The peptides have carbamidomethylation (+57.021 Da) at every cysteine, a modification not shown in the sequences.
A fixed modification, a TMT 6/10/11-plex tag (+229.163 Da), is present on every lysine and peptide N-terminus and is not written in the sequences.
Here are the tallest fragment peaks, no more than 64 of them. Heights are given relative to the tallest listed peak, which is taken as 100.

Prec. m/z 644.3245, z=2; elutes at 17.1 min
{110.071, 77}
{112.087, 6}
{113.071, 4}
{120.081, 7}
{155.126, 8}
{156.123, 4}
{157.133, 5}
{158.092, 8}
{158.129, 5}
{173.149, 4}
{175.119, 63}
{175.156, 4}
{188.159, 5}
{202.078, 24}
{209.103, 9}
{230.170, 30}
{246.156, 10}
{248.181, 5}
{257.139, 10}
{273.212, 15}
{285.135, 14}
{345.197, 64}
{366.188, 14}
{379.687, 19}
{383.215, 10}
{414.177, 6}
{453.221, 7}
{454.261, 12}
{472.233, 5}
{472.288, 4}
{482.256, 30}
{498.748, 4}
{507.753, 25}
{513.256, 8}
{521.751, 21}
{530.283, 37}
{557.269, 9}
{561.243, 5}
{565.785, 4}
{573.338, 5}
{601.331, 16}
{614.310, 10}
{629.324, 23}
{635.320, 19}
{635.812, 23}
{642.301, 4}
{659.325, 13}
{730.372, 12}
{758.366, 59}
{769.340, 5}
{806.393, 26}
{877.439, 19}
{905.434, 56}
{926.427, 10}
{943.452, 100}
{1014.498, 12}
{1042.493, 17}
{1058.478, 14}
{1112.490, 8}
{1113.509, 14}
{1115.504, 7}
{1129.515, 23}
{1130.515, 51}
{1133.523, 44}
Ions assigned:
175.119  y1
246.156  y2
383.215  y3
530.283  y4
659.325  y5
806.393  y6
943.452  y7
472.233  y7 2+
345.197  b1
482.256  b2
629.324  b3
758.366  b4
379.687  b4 2+
905.434  b5
453.221  b5 2+
1042.493  b6
521.751  b6 2+
557.269  b7 2+
158.092  y1-NH3
366.188  y3-NH3
513.256  y4-NH3
642.301  y5-NH3
926.427  y7-NH3
454.261  a2
601.331  a3
730.372  a4
877.439  a5
1014.498  a6
635.320  p-H2O 2+
635.812  p-NH3 2+
209.103  int. HA
257.139  int. HF-CO
285.135  int. HF
414.177  int. HFE
561.243  int. HFEF
110.071  imm H
112.087  imm R-NH3
120.081  imm F
230.170  whole tag
Possible identities:
1) DHFEFHAR (confident, 99%)
Chemical formula: C56[13C]4H83N16[15N]O15; Monoisotopic mass: 1286.6359 Da; Error: -1.1 ppm; Share of listed intensity explained: 75%; Bonds covered: 7 of 7; Order taken from the database: none

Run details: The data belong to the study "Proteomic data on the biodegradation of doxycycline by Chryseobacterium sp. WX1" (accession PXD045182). Sampled organism(s): Chryseobacterium sp. P567. Experimental condition: strain: WX1; material: cells; time: 24 h; medium: doxycycline degradation medium. Protease: trypsin. Mass spectrometer Orbitrap Exploris 480, fragmentation HCD.